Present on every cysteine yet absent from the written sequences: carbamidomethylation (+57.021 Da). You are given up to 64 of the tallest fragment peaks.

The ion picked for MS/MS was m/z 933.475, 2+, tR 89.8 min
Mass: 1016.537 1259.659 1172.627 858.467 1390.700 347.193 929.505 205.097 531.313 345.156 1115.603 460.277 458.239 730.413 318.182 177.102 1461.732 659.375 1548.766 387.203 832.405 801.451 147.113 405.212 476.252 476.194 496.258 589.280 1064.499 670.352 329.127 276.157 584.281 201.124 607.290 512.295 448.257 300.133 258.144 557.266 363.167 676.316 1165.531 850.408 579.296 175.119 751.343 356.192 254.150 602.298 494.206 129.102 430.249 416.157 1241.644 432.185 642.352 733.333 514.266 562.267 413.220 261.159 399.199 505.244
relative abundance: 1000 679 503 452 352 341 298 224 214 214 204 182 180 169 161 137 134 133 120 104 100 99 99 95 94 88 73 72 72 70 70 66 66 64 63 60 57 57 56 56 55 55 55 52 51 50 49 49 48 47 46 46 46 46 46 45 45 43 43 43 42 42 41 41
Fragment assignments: nothing assigned
Likeliest peptide: no reliable match

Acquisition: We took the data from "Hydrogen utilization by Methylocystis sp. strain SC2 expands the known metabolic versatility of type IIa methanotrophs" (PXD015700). Sample species: Methylocystis hydrogenophila. Sample conditions: strain: SC2; material: cells. Protein cleavage by trypsin. Mass spectrometer used: Q Exactive.